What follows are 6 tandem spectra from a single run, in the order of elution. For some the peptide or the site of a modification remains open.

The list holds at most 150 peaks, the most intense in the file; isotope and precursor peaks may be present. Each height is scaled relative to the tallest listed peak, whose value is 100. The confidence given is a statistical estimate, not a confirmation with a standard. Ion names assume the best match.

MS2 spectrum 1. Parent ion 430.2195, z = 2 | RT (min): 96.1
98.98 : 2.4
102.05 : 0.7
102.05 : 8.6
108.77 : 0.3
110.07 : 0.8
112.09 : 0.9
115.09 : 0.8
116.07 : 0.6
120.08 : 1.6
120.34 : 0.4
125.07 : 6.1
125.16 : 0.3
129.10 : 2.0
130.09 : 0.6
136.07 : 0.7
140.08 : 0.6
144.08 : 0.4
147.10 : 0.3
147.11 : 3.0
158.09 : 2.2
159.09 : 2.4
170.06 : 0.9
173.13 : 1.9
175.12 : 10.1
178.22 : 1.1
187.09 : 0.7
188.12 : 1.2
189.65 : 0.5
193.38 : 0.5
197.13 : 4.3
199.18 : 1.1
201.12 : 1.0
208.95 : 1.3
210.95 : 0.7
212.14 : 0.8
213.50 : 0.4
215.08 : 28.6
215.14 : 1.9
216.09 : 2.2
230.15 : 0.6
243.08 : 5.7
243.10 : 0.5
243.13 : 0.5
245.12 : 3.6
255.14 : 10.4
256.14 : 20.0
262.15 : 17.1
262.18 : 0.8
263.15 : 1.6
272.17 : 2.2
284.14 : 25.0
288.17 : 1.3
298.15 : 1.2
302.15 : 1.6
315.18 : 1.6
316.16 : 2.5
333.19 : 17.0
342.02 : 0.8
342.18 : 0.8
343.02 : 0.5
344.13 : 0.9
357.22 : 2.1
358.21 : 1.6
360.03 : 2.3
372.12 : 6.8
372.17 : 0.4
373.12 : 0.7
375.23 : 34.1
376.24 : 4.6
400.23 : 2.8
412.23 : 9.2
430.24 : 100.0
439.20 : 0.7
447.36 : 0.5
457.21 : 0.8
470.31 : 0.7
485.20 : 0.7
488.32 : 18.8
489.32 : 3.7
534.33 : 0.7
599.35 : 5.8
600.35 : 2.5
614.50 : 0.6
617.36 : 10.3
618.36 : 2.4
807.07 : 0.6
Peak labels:
  102.05 Imm-E
  112.09 Imm-R-NH3
  158.09 y1-NH3
  173.13 int. LS-CO
  175.12 y1
  201.12 int. LS
  215.08 a2
  215.14 int. EI-CO
  216.09 a2 13C
  243.08 b2
  243.13 int. EI
  245.12 y2-NH3
  262.15 y2
  263.15 y2 13C
  344.13 a3
  357.22 y3-H2O
  358.21 y3-NH3
  372.12 b3
  373.12 b3 13C
  375.23 y3
  376.24 y3 13C
  457.21 a4
  470.31 y4-H2O
  485.20 b4
  488.32 y4
  489.32 y4 13C
  599.35 y5-H2O
  600.35 y5-H2O 13C
  617.36 y5
  618.36 y5 13C
Proposed peptides:
* C[Pyro-carbamidomethyl]VEILSR [more likely than not, 75%]
Observed mass: 858.424 Da

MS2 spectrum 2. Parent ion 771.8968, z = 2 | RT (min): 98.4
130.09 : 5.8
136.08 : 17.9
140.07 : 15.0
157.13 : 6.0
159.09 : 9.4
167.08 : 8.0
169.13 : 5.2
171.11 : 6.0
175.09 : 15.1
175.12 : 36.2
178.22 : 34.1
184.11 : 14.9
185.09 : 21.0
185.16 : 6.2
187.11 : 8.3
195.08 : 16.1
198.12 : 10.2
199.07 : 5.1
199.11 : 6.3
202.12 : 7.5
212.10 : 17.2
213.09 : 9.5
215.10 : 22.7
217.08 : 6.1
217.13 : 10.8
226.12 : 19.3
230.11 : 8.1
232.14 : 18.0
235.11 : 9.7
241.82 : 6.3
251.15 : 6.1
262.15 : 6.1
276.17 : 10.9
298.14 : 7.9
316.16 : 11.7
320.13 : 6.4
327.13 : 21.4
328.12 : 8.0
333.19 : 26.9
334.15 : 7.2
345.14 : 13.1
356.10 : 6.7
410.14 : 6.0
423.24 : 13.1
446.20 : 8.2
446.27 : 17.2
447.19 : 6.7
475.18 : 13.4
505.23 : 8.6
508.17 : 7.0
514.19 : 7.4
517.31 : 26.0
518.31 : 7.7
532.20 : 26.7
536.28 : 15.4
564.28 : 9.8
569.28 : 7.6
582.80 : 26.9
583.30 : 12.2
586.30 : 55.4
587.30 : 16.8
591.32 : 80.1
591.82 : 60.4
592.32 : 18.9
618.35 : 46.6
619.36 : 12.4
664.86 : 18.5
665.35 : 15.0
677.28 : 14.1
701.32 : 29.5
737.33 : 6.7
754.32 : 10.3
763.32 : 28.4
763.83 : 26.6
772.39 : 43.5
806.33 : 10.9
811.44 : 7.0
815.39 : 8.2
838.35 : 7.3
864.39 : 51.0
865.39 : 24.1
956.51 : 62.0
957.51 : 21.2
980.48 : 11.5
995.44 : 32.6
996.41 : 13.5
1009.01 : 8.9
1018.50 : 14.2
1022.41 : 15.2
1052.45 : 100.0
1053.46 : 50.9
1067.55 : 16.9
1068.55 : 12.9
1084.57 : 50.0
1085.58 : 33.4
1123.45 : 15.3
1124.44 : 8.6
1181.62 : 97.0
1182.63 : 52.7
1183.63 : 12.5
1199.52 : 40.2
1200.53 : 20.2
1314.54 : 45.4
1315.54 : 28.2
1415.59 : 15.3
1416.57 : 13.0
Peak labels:
  175.12 y1
  187.11 a2
  215.10 b2
  232.14 y2
  316.16 y3-NH3
  333.19 y3
  446.27 y4
  517.31 y5
  518.31 y5 13C
  564.28 int. PQD[Dehydrated]QL
  569.28 b5-H2O
  582.80 y11-NH3(2+)
  583.30 y11-NH3(2+) 13C
  591.32 y11(2+)
  591.82 y11(2+) 13C
  592.32 y11(2+) 13C2
  618.35 y6
  619.36 y6 13C
  664.86 y12(2+)
  956.51 y9
  957.51 y9 13C
  1067.55 y10-NH3
  1068.55 y10-NH3 13C
  1084.57 y10
  1085.58 y10 13C
  1181.62 y11
  1182.63 y11 13C
  1183.63 y11 13C2
Proposed peptides:
* VDFPQD[Dehydrated]QLTALTGR [highly likely, 85%]
Calculated mass: 1541.7838 Da; Protein match: Malate dehydrogenase, mitochondrial (MDH2, P40926); Protein positions: 216-229; Observed mass: 1541.779 Da

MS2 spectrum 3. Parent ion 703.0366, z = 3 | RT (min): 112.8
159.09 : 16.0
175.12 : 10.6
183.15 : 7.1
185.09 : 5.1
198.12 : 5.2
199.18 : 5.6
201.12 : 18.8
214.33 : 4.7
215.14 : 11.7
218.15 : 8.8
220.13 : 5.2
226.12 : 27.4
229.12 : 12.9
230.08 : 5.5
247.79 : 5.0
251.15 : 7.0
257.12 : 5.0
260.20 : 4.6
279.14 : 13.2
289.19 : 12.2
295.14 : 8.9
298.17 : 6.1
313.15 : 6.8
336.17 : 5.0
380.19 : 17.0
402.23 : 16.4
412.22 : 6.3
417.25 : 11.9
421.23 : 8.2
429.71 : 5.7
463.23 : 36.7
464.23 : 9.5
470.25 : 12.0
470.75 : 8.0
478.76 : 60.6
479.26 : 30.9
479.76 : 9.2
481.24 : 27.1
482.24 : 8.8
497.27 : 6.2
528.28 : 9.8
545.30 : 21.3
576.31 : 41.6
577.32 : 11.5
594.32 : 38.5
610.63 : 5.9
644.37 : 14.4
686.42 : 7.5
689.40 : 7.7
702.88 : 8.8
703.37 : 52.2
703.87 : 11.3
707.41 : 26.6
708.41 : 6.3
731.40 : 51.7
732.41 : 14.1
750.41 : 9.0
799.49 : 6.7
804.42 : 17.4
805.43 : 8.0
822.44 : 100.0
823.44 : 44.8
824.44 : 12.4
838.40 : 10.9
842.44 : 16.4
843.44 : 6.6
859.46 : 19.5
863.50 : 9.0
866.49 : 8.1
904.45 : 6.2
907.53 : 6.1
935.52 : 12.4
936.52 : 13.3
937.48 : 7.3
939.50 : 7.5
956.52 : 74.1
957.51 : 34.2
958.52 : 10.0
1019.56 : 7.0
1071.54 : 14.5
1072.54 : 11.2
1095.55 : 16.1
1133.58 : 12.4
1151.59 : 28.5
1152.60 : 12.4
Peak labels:
  198.12 int. PQ-CO
  201.12 y2-NH3
  215.14 int. TL
  218.15 y2
  226.12 int. PQ
  229.12 int. LD
  251.15 a2
  257.12 int. QQ
  279.14 b2
  289.19 y3
  295.14 int. PQS-H2O
  313.15 int. PQS
  380.19 b3
  412.22 int. PQSV
  417.25 y4
  421.23 y8-H2O(2+)
  463.23 b4-H2O
  464.23 b4-H2O 13C
  470.25 y9-NH3(2+)
  470.75 y9-NH3(2+) 13C
  478.76 y9(2+)
  479.26 y9(2+) 13C
  481.24 b4
  482.24 b4 13C
  528.28 y5-NH3
  545.30 y5
  576.31 b5-H2O
  577.32 b5-H2O 13C
  594.32 b5
  644.37 y6
  689.40 b6-H2O
  707.41 b6
  708.41 b6 13C
  731.40 y7
  732.41 y7 13C
  804.42 b7-H2O
  805.43 b7-H2O 13C
  822.44 b7
  823.44 b7 13C
  824.44 b7 13C2
  842.44 y8-NH3
  843.44 y8-NH3 13C
  859.46 y8
  907.53 a8
  935.52 b8
  956.52 y9
  957.51 y9 13C
  958.52 y9 13C2
  1071.54 y10
  1072.54 y10 13C
  1133.58 b10-H2O
  1151.59 b10
  1152.60 b10 13C
Proposed peptides:
* [Formyl]-LHTTLLDITDPQSVQQAAK [highly likely, 90%]
Calculated mass: 2106.0957 Da; Protein match: Retinol dehydrogenase 5 (RDH5, Q92781); Protein positions: 76-94; Observed mass: 2106.088 Da

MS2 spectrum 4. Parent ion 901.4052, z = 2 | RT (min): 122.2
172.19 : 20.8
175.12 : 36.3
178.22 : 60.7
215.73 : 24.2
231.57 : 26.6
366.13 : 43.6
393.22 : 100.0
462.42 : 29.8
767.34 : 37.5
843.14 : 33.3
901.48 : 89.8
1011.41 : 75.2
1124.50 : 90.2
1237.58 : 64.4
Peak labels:
  175.12 y1
  366.13 b3
  393.22 y3
  767.34 y6
  1011.41 y8
  1124.50 y9
  1237.58 y10
Proposed peptides:
* SDYAQLLEDMQN[Deamidated]AFR [highly likely, 95%]
Calculated mass: 1800.7989 Da; Protein match: V-type proton ATPase catalytic subunit A (ATP6V1A, P38606); Protein positions: 599-613; Observed mass: 1800.796 Da

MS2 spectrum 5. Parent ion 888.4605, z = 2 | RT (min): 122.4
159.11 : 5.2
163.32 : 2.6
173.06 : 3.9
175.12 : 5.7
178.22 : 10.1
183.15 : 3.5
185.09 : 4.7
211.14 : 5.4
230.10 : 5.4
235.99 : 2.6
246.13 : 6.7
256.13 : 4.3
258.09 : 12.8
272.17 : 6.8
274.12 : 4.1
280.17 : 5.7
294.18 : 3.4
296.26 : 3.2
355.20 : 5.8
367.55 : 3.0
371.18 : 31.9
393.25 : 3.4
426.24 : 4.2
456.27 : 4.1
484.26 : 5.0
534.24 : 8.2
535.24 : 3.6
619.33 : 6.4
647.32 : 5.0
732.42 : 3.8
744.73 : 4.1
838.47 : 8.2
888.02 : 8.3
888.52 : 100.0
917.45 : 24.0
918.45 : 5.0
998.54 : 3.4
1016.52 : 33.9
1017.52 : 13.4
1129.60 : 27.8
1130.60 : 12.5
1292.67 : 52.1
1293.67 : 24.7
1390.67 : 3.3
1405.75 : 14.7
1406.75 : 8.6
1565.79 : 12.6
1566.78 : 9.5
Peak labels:
  175.12 y1
  183.15 a2
  211.14 b2
  230.10 int. PC[Carbamidomethyl]-CO
  246.13 int. C[Carbamidomethyl]I-CO
  258.09 int. PC[Carbamidomethyl]
  272.17 y2
  274.12 int. C[Carbamidomethyl]I
  371.18 b3
  456.27 a4
  484.26 b4
  534.24 int. PC[Carbamidomethyl]IY
  535.24 int. PC[Carbamidomethyl]IY 13C
  619.33 a5
  647.32 b5
  917.45 y9
  918.45 y9 13C
  1016.52 y10
  1017.52 y10 13C
  1129.60 y11
  1292.67 y12
  1293.67 y12 13C
  1405.75 y13
  1406.75 y13 13C
  1565.79 y14
  1566.78 y14 13C
Proposed peptides:
* LPC[Carbamidomethyl]IYLVD[Dehydrated]SGGAYLPR [more likely than not, 65%]
* LPC[Carbamidomethyl]IYLVDS[Dehydrated]GGAYLPR [less likely, 15%]
Positional isomers that this scan does not fully resolve.
Protein match: Methylcrotonoyl-CoA carboxylase beta chain, mitochondrial (MCCC2, Q9HCC0); Protein positions: 165-180; Observed mass: 1774.906 Da

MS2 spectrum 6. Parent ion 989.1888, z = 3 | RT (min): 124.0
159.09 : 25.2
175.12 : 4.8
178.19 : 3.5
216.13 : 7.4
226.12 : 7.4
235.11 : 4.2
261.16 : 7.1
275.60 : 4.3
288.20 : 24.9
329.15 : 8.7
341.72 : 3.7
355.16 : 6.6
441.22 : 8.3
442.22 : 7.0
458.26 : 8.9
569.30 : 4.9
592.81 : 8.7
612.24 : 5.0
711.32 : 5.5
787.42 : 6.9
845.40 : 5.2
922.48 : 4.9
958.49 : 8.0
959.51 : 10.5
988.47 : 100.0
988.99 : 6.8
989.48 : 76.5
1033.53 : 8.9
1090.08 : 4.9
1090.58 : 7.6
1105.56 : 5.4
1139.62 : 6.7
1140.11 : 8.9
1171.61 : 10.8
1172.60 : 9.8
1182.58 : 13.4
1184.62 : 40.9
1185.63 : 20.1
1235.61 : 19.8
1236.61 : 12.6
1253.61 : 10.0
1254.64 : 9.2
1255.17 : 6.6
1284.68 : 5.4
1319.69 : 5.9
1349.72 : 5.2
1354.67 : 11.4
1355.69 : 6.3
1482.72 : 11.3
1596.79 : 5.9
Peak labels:
  175.12 y1
  216.13 int. SK
  288.20 y2
  458.26 b4
  569.30 b5-H2O
  787.42 b7
  845.40 y7
  922.48 y25(3+)
  958.49 y8
  1033.53 y19(2+)
  1090.08 y20(2+)
  1090.58 y20(2+) 13C
  1139.62 y21(2+)
  1140.11 y21(2+) 13C
  1182.58 y10
  1235.61 y11-H2O
  1236.61 y11-H2O 13C
  1253.61 y11
  1254.64 y23(2+)
  1354.67 y12
  1355.69 y12 13C
  1482.72 y13
Proposed peptides:
* LSKEETVLATVQALQTASHLS[Formyl]QQADLR [less likely, 35%]
Observed mass: 2964.545 Da

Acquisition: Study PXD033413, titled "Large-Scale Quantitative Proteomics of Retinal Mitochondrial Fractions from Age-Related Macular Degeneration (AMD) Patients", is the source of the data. Organism: Homo sapiens. Conditions of this sample: material: retinal pigment epithelium, organelle-enriched fraction; clinical group: early AMD (Minnesota Grading System stage 2). Protein digestion was performed with trypsin. Data were collected on Orbitrap Fusion Lumos.